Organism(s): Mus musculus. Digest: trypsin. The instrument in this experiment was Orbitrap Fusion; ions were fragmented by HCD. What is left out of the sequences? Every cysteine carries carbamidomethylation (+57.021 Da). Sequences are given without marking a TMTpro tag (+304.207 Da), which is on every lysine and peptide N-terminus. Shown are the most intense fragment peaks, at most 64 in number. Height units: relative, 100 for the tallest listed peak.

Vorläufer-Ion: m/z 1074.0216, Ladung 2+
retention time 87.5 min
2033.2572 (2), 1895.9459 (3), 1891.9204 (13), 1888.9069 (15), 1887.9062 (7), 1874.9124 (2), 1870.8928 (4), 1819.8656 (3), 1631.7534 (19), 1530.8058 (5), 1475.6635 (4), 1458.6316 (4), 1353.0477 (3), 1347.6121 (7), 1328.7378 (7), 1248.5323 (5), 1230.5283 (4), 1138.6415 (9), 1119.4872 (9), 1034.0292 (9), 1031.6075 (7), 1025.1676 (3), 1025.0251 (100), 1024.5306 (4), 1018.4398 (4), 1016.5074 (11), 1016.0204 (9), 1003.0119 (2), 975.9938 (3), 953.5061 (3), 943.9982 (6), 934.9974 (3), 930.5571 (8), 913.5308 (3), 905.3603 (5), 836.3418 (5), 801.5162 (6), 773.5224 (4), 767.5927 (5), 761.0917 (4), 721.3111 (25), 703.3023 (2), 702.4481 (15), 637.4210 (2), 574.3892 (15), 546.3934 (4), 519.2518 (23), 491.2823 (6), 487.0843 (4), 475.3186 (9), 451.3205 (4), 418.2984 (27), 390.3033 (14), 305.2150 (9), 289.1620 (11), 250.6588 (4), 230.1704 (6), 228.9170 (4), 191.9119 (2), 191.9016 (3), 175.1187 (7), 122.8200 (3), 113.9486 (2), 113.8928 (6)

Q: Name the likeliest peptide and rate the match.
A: {"IGVQVETIS[+79.9663]DSDTENR": "99%"}

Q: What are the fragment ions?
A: y1 (175.1187) | y2 (289.1620) | whole tag (305.2150) | a1 (390.3033) | b1 (418.2984) | b2 (475.3186) | y4 (519.2518) | a3 (546.3934) | b3 (574.3892) | b4 (702.4481) | y6-H2O (703.3023) | y6 (721.3111) | a5 (773.5224) | b5 (801.5162) | y7 (836.3418) | y8-H3PO4 (905.3603) | b6-NH3 (913.5308) | b6 (930.5571) | y9-H3PO4 (1018.4398) | p-H3PO4 2+ (1025.0251) | b7 (1031.6075) | y10-H3PO4 (1119.4872) | y11-H3PO4 (1248.5323) | b10-H3PO4 (1328.7378) | y12-H3PO4 (1347.6121) | y13-H3PO4 (1475.6635) | b12-H3PO4 (1530.8058) | y15-H3PO4 (1631.7534)

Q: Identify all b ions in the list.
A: b1, b2, b3, b4, b5, b6 and b7.

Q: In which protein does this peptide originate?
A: Disks large-associated protein 3 (Dlgap3, Q6PFD5), residues 633 to 648.